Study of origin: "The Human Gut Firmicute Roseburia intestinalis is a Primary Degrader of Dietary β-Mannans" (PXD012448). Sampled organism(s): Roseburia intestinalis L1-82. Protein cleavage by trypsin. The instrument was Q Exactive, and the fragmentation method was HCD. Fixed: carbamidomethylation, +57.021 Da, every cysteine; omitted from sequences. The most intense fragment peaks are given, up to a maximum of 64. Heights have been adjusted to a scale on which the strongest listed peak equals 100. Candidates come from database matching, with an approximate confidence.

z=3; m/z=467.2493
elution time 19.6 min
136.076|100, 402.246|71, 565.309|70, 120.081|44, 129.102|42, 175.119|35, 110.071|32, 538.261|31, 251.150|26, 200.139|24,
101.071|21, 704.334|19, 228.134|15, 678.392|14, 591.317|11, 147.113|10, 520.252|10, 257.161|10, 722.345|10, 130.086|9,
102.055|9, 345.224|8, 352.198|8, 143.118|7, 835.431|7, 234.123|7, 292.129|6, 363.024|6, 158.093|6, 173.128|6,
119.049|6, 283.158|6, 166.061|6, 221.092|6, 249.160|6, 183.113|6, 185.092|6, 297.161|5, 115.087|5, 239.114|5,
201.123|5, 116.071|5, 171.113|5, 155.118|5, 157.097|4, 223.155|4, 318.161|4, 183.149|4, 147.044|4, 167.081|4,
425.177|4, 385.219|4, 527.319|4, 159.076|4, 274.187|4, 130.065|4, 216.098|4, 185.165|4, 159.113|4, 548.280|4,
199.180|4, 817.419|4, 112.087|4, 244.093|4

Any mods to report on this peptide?
Nope.

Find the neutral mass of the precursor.
The value is 1398.726 Da, the product of (m/z − 1.00728) and 3.

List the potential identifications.
LHTGEPSLYGAVR 99%

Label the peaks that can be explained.
* 175.119 = y1
* 274.187 = y2
* 345.224 = y3
* 402.246 = y4
* 565.309 = y5
* 283.158 = y5^2+
* 678.392 = y6
* 251.150 = b2
* 352.198 = b3
* 538.261 = b5
* 318.161 = b6^2+
* 722.345 = b7
* 835.431 = b8
* 158.093 = y1-17
* 257.161 = y2-17
* 385.219 = y4-17
* 548.280 = y5-17
* 520.252 = b5-18
* 704.334 = b7-18
* 817.419 = b8-18
* 223.155 = a2
* 143.118 = AV-28 internal
* 157.097 = PS-28 internal
* 159.076 = TG internal
* 167.081 = PS-18 internal
* 171.113 = AV internal
* 173.128 = SL-28 internal
* 183.113 = SL-18 internal
* 185.092 = PS internal
* 201.123 = SL internal
* 221.092 = YG internal
* 228.134 = GAV internal
* 239.114 = HT internal
* 292.129 = YGA internal
* 425.177 = HTGE internal
* 102.055 = immonium E
* 110.071 = immonium H
* 112.087 = immonium R-17
* 136.076 = immonium Y

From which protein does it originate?
Precorrin-4 C(11)-methyltransferase (cobM, C7GA35), residues 78 to 90.

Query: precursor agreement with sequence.
Compared with the calculated m/z (467.2491), the error amounts to +0.4 ppm.

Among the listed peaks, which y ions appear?
y1, y2, y3, y4, y5 and y6.

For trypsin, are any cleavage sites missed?
None.